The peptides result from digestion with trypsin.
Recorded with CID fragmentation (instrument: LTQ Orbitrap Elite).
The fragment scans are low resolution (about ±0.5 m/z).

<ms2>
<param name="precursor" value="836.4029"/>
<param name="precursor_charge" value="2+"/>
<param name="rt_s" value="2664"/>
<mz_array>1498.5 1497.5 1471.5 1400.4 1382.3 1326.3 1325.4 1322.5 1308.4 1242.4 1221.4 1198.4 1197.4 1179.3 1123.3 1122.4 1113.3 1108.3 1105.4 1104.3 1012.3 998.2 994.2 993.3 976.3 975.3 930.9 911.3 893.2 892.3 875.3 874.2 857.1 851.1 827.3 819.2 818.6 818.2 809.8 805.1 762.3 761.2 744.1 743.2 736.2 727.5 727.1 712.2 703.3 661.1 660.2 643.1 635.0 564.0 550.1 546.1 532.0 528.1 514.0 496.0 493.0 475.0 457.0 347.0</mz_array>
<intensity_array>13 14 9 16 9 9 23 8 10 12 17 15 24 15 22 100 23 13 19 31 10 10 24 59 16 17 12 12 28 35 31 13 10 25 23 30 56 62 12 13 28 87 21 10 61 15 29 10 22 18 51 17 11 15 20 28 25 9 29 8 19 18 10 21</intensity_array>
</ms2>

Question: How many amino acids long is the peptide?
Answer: 15 residues long.

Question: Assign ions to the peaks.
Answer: 347.0 -> y3 +TAR, 475.0 -> y4 +Q, 546.1 -> y5 +A, 660.2 -> y6 +N, 761.2 -> y7 +T, 892.3 -> y8 +M, 993.3 -> y9 +T, 1122.4 -> y10 +E, 1221.4 -> y11 +V, 1322.5 -> y12 +T, 712.2 -> y13²⁺ +T, 550.1 -> b5, 911.3 -> b8 +ETM, 1012.3 -> b9 +T, 1197.4 -> b11 +NA, 1325.4 -> b12 +Q, 1497.5 -> b14 +TA, 528.1 -> y5-H2O, 875.3 -> y8-NH3, 975.3 -> y9-H2O, 532.0 -> b5-H2O, 1108.3 -> b10-H2O, 1179.3 -> b11-H2O, 1308.4 -> b12-NH3, 827.3 -> precursor-H2O²⁺, 994.2 -> y9 M+1, 1123.3 -> y10 M+1, 1198.4 -> b11 M+1, 1326.3 -> b12 M+1, 1498.5 -> b14 M+1

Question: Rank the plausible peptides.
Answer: TFTTVETMTNAQTAR (very strong, 99%)